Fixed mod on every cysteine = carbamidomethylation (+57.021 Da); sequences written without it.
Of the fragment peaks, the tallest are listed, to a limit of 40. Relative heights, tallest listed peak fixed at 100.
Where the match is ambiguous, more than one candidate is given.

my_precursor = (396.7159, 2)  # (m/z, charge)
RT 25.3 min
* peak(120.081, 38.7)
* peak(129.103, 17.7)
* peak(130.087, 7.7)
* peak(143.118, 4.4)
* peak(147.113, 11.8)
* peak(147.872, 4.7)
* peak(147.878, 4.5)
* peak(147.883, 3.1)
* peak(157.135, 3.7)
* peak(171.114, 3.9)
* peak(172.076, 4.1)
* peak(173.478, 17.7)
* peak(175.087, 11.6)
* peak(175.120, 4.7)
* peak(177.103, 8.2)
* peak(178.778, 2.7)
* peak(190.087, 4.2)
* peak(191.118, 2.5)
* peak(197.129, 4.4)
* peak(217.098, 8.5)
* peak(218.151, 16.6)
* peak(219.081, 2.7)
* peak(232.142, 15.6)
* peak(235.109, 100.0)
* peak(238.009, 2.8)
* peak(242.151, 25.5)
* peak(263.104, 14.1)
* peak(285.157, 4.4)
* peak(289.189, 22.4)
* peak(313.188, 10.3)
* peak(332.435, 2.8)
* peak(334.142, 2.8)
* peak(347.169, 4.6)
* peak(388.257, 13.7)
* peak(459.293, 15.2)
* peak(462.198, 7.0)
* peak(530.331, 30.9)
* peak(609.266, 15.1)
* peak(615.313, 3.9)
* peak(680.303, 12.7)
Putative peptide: DFAAVAAK
Chance of being right: 99%
Theoretical neutral mass: 791.4178 Da
Mass error: -0.6 ppm
Intensity explained: 68%
Bond coverage: 6 of 7
Protein: Periplasmic chaperone PpiD (DVU_1065, Q72D64)
Protein positions: 305-312
Protein's organism: Nitratidesulfovibrio vulgaris
Observed mass: 791.417 Da
Residues whose order the peaks leave open: D1-F2
Peak annotations:
235.109	a2
120.081	imm F
530.331	y6
242.151	internal AAV
289.189	y3
129.103	y1-18
218.151	y2
459.293	y5
263.104	b2
388.257	y4
147.113	y1
313.188	internal AAVA
130.087	y1-17
143.118	internal AV-28
171.114	internal AV
334.142	b3

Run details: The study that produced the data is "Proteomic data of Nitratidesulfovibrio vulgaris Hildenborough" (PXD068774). Species of origin: Nitratidesulfovibrio vulgaris str. Hildenborough. Sample conditions: strain: Hildenborough DSM 644; material: whole cell pellet; treatment: no sulfamethoxazole; dose: 0 µM; medium: hydrogen, acetate, sulfate; time: day 31, late stationary phase; extract: tryptic digest of crude extract. Proteolytic enzyme: trypsin. Spectra were recorded on Orbitrap Fusion using HCD fragmentation.